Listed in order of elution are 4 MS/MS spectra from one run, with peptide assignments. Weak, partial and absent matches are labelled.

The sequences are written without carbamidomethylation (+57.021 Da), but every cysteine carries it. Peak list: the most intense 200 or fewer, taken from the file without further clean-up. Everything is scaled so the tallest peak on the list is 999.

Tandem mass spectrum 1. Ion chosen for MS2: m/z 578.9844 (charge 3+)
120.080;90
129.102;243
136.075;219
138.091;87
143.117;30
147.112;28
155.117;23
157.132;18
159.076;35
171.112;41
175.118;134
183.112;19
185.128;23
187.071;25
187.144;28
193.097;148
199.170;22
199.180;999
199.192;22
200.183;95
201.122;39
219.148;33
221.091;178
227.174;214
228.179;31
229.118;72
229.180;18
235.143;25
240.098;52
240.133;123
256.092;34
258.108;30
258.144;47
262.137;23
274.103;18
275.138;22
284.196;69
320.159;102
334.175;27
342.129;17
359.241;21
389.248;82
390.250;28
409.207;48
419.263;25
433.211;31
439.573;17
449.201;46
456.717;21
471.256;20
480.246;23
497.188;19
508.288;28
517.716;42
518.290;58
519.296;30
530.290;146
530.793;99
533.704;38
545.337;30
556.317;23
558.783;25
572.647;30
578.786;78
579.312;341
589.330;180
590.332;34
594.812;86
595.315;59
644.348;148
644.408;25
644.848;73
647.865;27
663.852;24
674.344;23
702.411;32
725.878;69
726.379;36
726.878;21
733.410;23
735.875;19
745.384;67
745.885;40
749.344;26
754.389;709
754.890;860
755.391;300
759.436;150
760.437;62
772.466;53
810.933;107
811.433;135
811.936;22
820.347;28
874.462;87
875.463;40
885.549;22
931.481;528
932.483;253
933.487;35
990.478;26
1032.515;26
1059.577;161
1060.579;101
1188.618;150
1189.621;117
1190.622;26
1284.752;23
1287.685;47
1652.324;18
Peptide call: LIGYVEKGDGLAETLR selected as M+1
Match probability: 99%
Identified fragments: 136.075 -> immonium Y, 143.117 -> int(IG-CO), 157.132 -> int(LA-CO), 171.112 -> int(IG), 175.118 -> y_1, 185.128 -> int(LA), 193.097 -> int(GY-CO), 199.180 -> a_2, 200.183 -> a_2 iso1, 201.122 -> int(VE-CO), 221.091 -> int(GY), 227.174 -> b_2, 228.179 -> b_2 iso1, 229.118 -> int(VE), 240.133 -> int(EK-H2O), 258.144 -> int(EK), 284.196 -> b_3, 320.159 -> int(GYV), 334.175 -> int(IGY), 389.248 -> y_3, 390.250 -> y_3 iso1, 449.201 -> int(GYVE), 518.290 -> y_4, 519.296 -> y_4 iso1, 530.290 -> y_10++, 530.793 -> y_10++ iso1, 572.647 -> precursor-H2O+++, 589.330 -> y_5, 590.332 -> y_5 iso1, 594.812 -> y_11++, 595.315 -> y_11++ iso1, 644.348 -> y_12++, 644.848 -> y_12++ iso1, 702.411 -> y_6, 725.878 -> y_13++, 726.379 -> y_13++ iso1, 726.878 -> y_13++ iso2, 745.384 -> y_14-H2O++, 745.885 -> y_14-H2O++ iso1, 754.389 -> y_14++, 754.890 -> y_14++ iso1, 755.391 -> y_14++ iso2, 759.436 -> y_7, 760.437 -> y_7 iso1, 810.933 -> y_15++, 811.433 -> y_15++ iso1, 811.936 -> y_15++ iso2, 874.462 -> y_8, 875.463 -> y_8 iso1, 931.481 -> y_9, 932.483 -> y_9 iso1, 933.487 -> y_9 iso2, 1059.577 -> y_10, 1060.579 -> y_10 iso1, 1188.618 -> y_11, 1189.621 -> y_11 iso1, 1190.622 -> y_11 iso2, 1287.685 -> y_12

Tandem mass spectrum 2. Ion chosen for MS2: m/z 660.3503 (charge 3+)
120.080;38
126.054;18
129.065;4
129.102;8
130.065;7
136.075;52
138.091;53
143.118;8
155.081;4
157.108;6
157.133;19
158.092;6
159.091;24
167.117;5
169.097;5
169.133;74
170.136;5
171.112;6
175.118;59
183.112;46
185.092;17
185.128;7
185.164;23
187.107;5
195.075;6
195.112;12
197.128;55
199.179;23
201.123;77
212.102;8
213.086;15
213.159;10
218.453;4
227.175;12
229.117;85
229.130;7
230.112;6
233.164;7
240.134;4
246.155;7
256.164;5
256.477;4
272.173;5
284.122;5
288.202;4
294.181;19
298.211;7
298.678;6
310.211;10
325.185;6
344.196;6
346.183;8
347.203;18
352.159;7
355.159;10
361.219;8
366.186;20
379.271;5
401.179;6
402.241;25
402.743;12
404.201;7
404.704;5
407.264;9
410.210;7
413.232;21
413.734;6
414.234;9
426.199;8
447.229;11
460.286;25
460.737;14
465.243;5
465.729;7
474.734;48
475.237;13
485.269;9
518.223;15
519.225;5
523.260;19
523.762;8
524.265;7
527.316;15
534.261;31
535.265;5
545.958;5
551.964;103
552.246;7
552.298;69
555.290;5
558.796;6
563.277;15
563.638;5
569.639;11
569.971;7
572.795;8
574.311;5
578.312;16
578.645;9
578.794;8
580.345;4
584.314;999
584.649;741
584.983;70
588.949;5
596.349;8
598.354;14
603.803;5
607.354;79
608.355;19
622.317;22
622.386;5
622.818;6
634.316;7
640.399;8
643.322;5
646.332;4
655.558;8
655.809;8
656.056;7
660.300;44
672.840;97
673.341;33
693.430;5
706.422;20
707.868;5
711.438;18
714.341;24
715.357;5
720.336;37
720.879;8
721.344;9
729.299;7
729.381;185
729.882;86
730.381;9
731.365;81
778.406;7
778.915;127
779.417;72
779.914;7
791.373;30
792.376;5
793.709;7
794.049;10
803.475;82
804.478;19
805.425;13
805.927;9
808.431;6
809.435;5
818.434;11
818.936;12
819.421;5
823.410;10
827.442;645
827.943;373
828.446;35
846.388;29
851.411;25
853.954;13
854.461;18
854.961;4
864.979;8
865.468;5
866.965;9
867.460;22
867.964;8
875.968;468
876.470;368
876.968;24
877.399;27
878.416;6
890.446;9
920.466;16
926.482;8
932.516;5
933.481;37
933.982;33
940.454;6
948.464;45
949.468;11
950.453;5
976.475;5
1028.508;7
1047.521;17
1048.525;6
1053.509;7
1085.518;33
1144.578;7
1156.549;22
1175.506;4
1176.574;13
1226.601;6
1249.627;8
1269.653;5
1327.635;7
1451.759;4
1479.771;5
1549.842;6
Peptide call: LDPPVITSTTEPVFITAR with a sodium ion in place of a proton (+21.982 Da) (unlocalised)
Match probability: 90%
Identified fragments: 120.080 -> immonium F, 157.108 -> y_1-H2O, 158.092 -> y_1-NH3, 167.117 -> int(PP-CO), 169.133 -> int(PV-CO), 170.136 -> int(PV-CO) iso1, 175.118 -> y_1, 185.092 -> int(DP-CO), 185.164 -> int(VI-CO), 195.112 -> int(PP), 197.128 -> int(PV), 201.123 -> a_2, 213.086 -> int(DP), 213.159 -> int(VI), 229.117 -> b_2, 229.130 -> y_2-NH3, 246.155 -> y_2, 294.181 -> int(PPV), 310.211 -> int(PVI), 344.196 -> int(PVF), 347.203 -> y_3, 402.241 -> y_7++, 402.743 -> y_7++ iso1, 407.264 -> int(PPVI), 460.286 -> y_4, 551.964 -> y_15+++, 552.298 -> y_15+++ iso1, 578.794 -> y_10++, 584.314 -> y_16+++, 584.649 -> y_16+++ iso1, 584.983 -> y_16+++ iso2, 607.354 -> y_5, 608.355 -> y_5 iso1, 622.317 -> y_11++, 622.818 -> y_11++ iso1, 672.840 -> y_12++, 673.341 -> y_12++ iso1, 706.422 -> y_6, 729.381 -> y_13++, 729.882 -> y_13++ iso1, 730.381 -> y_13++ iso2, 778.915 -> y_14++, 779.417 -> y_14++ iso1, 779.914 -> y_14++ iso2, 803.475 -> y_7, 804.478 -> y_7 iso1, 818.434 -> y_15-H2O++, 818.936 -> y_15-H2O++ iso1, 827.442 -> y_15++, 827.943 -> y_15++ iso1, 828.446 -> y_15++ iso2, 866.965 -> y_16-H2O++, 867.460 -> y_16-NH3++, 867.964 -> y_16-NH3++ iso1, 875.968 -> y_16++, 876.470 -> y_16++ iso1, 876.968 -> y_16++ iso2, 933.481 -> y_17++, 933.982 -> y_17++ iso1, 1176.574 -> b_11, 1226.601 -> y_11-NH3, 1327.635 -> y_12-NH3

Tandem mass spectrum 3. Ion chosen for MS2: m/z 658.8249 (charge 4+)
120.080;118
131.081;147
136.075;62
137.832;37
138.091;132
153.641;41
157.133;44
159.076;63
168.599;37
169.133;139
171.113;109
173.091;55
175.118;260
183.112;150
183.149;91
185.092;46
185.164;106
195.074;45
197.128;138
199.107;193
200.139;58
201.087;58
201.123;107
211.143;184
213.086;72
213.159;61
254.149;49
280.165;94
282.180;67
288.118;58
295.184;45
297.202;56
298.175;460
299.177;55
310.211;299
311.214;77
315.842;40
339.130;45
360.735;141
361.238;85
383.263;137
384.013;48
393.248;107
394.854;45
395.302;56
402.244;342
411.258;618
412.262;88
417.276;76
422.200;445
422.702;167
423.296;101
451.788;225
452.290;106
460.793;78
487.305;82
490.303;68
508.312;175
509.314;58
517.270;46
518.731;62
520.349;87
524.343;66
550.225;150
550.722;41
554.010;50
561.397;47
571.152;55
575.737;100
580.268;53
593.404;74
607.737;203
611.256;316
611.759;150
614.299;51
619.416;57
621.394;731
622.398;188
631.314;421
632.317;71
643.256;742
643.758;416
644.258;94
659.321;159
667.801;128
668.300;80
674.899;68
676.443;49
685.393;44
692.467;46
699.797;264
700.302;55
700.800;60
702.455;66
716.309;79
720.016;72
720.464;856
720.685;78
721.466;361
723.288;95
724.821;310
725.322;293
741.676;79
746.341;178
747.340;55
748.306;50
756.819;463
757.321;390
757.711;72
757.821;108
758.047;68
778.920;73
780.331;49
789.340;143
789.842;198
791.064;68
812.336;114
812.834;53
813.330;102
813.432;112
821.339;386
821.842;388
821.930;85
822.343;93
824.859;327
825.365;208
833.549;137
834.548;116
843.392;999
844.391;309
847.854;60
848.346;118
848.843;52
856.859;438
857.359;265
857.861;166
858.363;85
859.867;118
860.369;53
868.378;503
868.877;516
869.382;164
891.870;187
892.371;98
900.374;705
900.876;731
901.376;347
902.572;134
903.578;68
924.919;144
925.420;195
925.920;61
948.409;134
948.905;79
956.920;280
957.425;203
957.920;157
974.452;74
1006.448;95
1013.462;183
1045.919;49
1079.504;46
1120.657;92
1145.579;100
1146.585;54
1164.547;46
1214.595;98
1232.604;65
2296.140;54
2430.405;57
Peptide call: TPVLPIVLSAENLADSM(+15.99)PDNDNIR and a sodium ion in place of a proton (+21.982 Da), position not fixed by the fragments
Match probability: 90%
Identified fragments: 131.081 -> int(SA-CO), 159.076 -> int(SA), 169.133 -> int(PV-CO), 171.113 -> a_2, 173.091 -> int(AE-CO), 175.118 -> y_1, 183.112 -> int(LS-H2O), 183.149 -> int(LP-CO), 185.092 -> int(PD-CO), 185.164 -> int(VL-CO), 197.128 -> int(PV), 199.107 -> b_2, 201.087 -> int(AE), 201.123 -> int(LS), 211.143 -> int(LP), 213.086 -> int(PD), 213.159 -> int(VL), 280.165 -> b_3-H2O, 288.118 -> int(SAE), 298.175 -> b_3, 299.177 -> b_3 iso1, 310.211 -> int(PVL), 311.214 -> int(PVL) iso1, 383.263 -> a_4, 393.248 -> b_4-H2O, 402.244 -> y_3, 411.258 -> b_4, 412.262 -> b_4 iso1, 422.200 -> y_7++, 422.702 -> y_7++ iso1, 423.296 -> int(VLPI), 490.303 -> b_5-H2O, 508.312 -> b_5, 509.314 -> b_5 iso1, 517.270 -> y_4, 520.349 -> int(PVLPI), 575.737 -> y_10-CH4SO++, 593.404 -> a_6, 607.737 -> y_10++, 611.256 -> y_11-CH4SO++, 611.759 -> y_11-CH4SO++ iso1, 619.416 -> int(PVLPIV), 621.394 -> b_6, 622.398 -> b_6 iso1, 631.314 -> y_5, 632.317 -> y_5 iso1, 643.256 -> y_11++, 643.758 -> y_11++ iso1, 644.258 -> y_11++ iso2, 667.801 -> y_12-CH4SO++, 668.300 -> y_12-CH4SO++ iso1, 692.467 -> a_7, 699.797 -> y_12++, 700.302 -> y_12++ iso1, 700.800 -> y_12++ iso2, 702.455 -> b_7-H2O, 720.464 -> b_7, 721.466 -> b_7 iso1, 724.821 -> y_13-CH4SO++, 725.322 -> y_13-CH4SO++ iso1, 746.341 -> y_6, 747.340 -> y_6 iso1, 748.306 -> y_13-NH3++, 756.819 -> y_13++, 757.321 -> y_13++ iso1, 757.821 -> y_13++ iso2, 789.340 -> y_14-CH4SO++, 789.842 -> y_14-CH4SO++ iso1, 812.336 -> y_14-H2O++, 812.834 -> y_14-H2O++ iso1, 813.330 -> y_14-H2O++ iso2, 821.339 -> y_14++, 821.842 -> y_14++ iso1, 822.343 -> y_14++ iso2, 824.859 -> y_15-CH4SO++, 825.365 -> y_15-CH4SO++ iso1, 833.549 -> b_8, 834.548 -> b_8 iso1, 843.392 -> y_7, 844.391 -> y_7 iso1, 847.854 -> y_15-H2O++, 848.346 -> y_15-NH3++, 848.843 -> y_15-NH3++ iso1, 856.859 -> y_15++, 857.359 -> y_15++ iso1, 857.861 -> y_15++ iso2, 858.363 -> y_15++ iso3, 868.378 -> y_16-CH4SO++, 868.877 -> y_16-CH4SO++ iso1, 869.382 -> y_16-CH4SO++ iso2, 900.374 -> y_16++, 900.876 -> y_16++ iso1, 901.376 -> y_16++ iso2, 902.572 -> b_9-H2O, 903.578 -> b_9-H2O iso1, 924.919 -> y_17-CH4SO++, 925.420 -> y_17-CH4SO++ iso1, 925.920 -> y_17-CH4SO++ iso2, 948.409 -> y_17-NH3++, 948.905 -> y_17-NH3++ iso1, 956.920 -> y_17++, 957.425 -> y_17++ iso1, 957.920 -> y_17++ iso2, 974.452 -> y_18-CH4SO++, 1006.448 -> y_18++, 1013.462 -> y_9-CH4SO, 1120.657 -> b_11

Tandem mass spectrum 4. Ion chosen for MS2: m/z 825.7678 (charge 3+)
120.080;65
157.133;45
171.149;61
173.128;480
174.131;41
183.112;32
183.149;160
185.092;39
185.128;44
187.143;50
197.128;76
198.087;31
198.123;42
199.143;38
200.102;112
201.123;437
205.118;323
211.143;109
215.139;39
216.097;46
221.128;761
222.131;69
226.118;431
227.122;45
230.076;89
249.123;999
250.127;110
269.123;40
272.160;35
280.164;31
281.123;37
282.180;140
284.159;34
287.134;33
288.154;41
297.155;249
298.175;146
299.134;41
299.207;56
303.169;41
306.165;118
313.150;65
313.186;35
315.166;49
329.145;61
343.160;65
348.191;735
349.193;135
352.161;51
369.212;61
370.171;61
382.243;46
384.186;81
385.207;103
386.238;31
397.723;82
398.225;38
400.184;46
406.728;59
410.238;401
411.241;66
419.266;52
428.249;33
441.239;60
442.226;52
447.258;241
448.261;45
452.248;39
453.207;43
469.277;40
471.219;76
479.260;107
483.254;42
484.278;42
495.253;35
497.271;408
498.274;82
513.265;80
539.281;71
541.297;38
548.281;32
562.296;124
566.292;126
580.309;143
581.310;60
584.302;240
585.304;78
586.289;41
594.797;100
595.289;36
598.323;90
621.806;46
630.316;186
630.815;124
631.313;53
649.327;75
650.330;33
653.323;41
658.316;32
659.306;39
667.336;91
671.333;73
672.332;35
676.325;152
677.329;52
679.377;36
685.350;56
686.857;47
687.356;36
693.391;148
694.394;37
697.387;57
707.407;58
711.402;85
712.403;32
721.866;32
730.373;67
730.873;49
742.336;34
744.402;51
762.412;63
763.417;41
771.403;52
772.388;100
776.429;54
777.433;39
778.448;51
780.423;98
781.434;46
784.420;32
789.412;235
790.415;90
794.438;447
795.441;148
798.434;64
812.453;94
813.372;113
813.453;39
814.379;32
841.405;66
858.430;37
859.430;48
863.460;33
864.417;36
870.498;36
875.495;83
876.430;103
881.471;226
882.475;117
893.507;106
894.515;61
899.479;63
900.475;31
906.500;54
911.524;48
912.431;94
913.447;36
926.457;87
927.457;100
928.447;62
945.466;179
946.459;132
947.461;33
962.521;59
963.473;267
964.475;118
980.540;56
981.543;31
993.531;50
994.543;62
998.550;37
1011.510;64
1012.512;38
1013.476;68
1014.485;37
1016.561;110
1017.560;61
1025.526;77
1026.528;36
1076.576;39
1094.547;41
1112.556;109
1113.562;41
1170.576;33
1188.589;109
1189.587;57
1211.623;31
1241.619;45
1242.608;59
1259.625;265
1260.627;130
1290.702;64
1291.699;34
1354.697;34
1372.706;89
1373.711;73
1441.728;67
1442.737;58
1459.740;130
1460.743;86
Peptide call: TFVVN(+0.98)NISSPQALSPIAQSTITVS
Match probability: 55%
Close rivals: TFVVNN(+0.98)ISSPQALSPIAQSTITVS, probability 45%
Same sequence; the site is what is uncertain.
Identified fragments, assuming the first: 120.080 -> immonium F, 205.118 -> y_2, 221.128 -> a_2, 222.131 -> a_2 iso1, 249.123 -> b_2, 250.127 -> b_2 iso1, 269.123 -> int(AQS-H2O), 272.160 -> int(ALS), 280.164 -> int(LSP-H2O), 282.180 -> int(PIA), 287.134 -> int(AQS), 288.154 -> y_3-H2O, 297.155 -> int(PQA), 298.175 -> int(LSP), 306.165 -> y_3, 313.150 -> int(SPQ), 313.186 -> int(QAL), 315.166 -> int(NIS), 329.145 -> int(VN(+0.98)N), 343.160 -> int(N(+0.98)NI), 348.191 -> b_3, 349.193 -> b_3 iso1, 369.212 -> int(ALSP), 384.186 -> int(SPQA), 385.207 -> int(ISSP), 400.184 -> int(SSPQ), 410.238 -> int(PQAL), 411.241 -> int(PQAL) iso1, 419.266 -> a_4, 442.226 -> int(VN(+0.98)NI), 447.258 -> b_4, 448.261 -> b_4 iso1, 497.271 -> int(PQALS), 498.274 -> int(PQALS) iso1, 658.316 -> b_6-H2O, 659.306 -> b_6-NH3, 676.325 -> b_6, 677.329 -> b_6 iso1, 771.403 -> b_7-H2O, 772.388 -> b_7-NH3, 789.412 -> b_7, 790.415 -> b_7 iso1, 858.430 -> b_8-H2O, 945.466 -> b_9-H2O, 963.473 -> b_9, 964.475 -> b_9 iso1, 998.550 -> y_10-H2O, 1016.561 -> y_10, 1017.560 -> y_10 iso1, 1170.576 -> b_11-H2O, 1188.589 -> b_11, 1189.587 -> b_11 iso1, 1241.619 -> b_12-H2O, 1242.608 -> b_12-NH3, 1259.625 -> b_12, 1260.627 -> b_12 iso1, 1354.697 -> b_13-H2O, 1372.706 -> b_13, 1373.711 -> b_13 iso1, 1441.728 -> b_14-H2O, 1442.737 -> b_14-H2O iso1, 1459.740 -> b_14, 1460.743 -> b_14 iso1

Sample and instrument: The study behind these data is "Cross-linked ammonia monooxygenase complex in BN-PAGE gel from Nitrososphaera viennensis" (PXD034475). Source species: Nitrososphaera viennensis EN76. Sample conditions: strain: EN76; material: membrane protein complex (ammonia monooxygenase band); treatment: DSSO cross-linking; medium: freshwater medium with ammonium chloride and pyruvate, continuous culture; extract: DDM membrane extract, BN-PAGE band 7. The digestion used trypsin. Acquisition details: instrument Q Exactive HF, fragmentation HCD.